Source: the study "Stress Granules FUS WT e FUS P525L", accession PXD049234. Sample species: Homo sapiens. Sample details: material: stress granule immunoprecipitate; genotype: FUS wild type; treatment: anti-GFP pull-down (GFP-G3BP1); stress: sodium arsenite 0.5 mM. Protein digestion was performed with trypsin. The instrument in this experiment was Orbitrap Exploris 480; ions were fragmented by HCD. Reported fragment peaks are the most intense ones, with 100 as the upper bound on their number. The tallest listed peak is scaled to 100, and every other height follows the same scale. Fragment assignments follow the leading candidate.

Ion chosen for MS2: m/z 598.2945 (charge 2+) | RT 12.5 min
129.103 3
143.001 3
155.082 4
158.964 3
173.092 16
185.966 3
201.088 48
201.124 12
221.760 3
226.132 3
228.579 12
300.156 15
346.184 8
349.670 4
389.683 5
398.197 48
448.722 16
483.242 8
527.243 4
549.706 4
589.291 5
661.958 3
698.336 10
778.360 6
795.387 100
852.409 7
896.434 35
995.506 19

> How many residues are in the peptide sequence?
Number of residues: 11.

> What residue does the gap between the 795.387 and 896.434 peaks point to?
gap=101.047; residue=threonine (T); residue mass=101.048

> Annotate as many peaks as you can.
346.184 (y3) | 483.242 (y4) | 698.336 (y6) | 349.670 (y6++) | 795.387 (y7) | 398.197 (y7++) | 896.434 (y8) | 448.722 (y8++) | 995.506 (y9) | 201.088 (b2) | 300.156 (b3) | 778.360 (y7-NH3) | 389.683 (y7-NH3++) | 173.092 (a2) | 589.291 (precursor-H2O++) | 201.124 (VT internal)

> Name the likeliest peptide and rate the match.
  AEVTPSQHGNR (99%)

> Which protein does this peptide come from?
Kelch-like ECH-associated protein 1 (KEAP1, Q14145), residues 40 to 50.

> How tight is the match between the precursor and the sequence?
Compared with the calculated m/z (598.2944), the error amounts to +0.3 ppm.

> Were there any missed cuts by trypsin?
Missed cleavages: none.

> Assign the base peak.
The ion y7 gives the peak at m/z 795.387; it corresponds to the last 7 residues (PSQHGNR), charge 1+.